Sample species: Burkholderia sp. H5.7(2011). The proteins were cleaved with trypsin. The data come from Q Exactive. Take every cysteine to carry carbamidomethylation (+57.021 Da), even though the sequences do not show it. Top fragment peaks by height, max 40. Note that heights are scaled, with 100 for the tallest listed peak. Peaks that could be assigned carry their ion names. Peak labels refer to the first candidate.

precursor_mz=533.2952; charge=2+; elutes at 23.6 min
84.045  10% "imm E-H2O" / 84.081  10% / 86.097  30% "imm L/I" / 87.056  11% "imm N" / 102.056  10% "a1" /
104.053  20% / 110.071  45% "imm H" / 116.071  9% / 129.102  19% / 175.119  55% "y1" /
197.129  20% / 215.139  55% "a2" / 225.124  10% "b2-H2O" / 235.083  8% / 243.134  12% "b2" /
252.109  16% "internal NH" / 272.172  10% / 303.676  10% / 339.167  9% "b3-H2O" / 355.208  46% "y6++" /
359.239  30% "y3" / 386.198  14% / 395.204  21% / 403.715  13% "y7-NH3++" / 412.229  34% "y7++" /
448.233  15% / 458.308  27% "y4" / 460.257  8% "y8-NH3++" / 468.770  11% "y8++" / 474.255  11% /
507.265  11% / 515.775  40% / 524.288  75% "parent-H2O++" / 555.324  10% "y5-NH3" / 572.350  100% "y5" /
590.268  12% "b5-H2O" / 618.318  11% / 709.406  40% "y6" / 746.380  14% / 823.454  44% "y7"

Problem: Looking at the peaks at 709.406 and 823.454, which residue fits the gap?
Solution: The observed gap, 114.048, agrees with the residue mass of asparagine (N), 114.043.

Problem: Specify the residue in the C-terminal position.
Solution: Arginine, symbol R.

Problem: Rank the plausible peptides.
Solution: ELNHNVALR
Match confidence: near certain

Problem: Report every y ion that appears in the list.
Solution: y1, y3, y4, y5, y6, y7 and y8.

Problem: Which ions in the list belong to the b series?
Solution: b2.

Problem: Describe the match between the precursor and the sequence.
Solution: The error is +3.0 ppm, given a calculated m/z of 533.2936.